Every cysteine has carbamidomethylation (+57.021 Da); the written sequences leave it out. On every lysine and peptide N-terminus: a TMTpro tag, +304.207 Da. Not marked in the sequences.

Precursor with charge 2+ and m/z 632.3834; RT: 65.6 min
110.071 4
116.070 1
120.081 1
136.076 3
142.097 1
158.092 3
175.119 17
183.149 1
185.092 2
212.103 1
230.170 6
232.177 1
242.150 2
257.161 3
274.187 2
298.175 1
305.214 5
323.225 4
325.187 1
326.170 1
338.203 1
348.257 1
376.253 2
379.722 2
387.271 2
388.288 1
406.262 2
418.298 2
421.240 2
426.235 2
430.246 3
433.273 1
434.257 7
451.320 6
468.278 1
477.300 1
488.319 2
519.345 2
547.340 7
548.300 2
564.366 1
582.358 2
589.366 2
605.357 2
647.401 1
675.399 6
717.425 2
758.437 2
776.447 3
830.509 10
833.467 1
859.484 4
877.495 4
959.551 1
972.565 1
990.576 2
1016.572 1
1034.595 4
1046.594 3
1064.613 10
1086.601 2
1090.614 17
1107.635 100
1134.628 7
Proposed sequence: ELQTTLVR
Confidence in the match: 0.99
Runners-up: n/a
Molecular formula: C49[13C]7H99N13[15N]2O17
Matched intensity: 29%
Bond coverage: 7 of 7
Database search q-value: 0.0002
Source protein: Small subunit processome component 20 homolog (Utp20, Q5XG71)
Residues: 1887-1894
Protein's organism: Mus musculus
Precursor neutral mass: 1262.752 Da
Order not fixed by the main ion series: none
Fragment assignments:
110.071 4 none
116.070 1 none
120.081 1 none
136.076 3 none
142.097 1 none
158.092 3 y1-NH3
175.119 17 y1
183.149 1 none
185.092 2 none
212.103 1 none
230.170 6 none
232.177 1 none
242.150 2 none
257.161 3 y2-NH3
274.187 2 y2
298.175 1 none
305.214 5 intact tag
323.225 4 none
325.187 1 none
326.170 1 none
338.203 1 none
348.257 1 none
376.253 2 none
379.722 2 none
387.271 2 y3
388.288 1 none
406.262 2 a1
418.298 2 none
421.240 2 none
426.235 2 none
430.246 3 none
433.273 1 none
434.257 7 b1
451.320 6 none
468.278 1 none
477.300 1 none
488.319 2 y4
519.345 2 a2
547.340 7 b2
548.300 2 none
564.366 1 none
582.358 2 none
589.366 2 y5
605.357 2 none
647.401 1 a3
675.399 6 b3
717.425 2 y6
758.437 2 b4-H2O
776.447 3 b4
830.509 10 y7
833.467 1 none
859.484 4 b5-H2O
877.495 4 b5
959.551 1 none
972.565 1 b6-H2O
990.576 2 b6
1016.572 1 none
1034.595 4 none
1046.594 3 none
1064.613 10 none
1086.601 2 none
1090.614 17 none
1107.635 100 none
1134.628 7 none

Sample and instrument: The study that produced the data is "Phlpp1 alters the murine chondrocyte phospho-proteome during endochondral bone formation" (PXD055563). The material is from Mus musculus. Sample details: material: chondrocytes; extract: total protein (unenriched); fraction: 01. Enzyme used for proteolysis: trypsin. For these measurements the instrument was Orbitrap Fusion Lumos.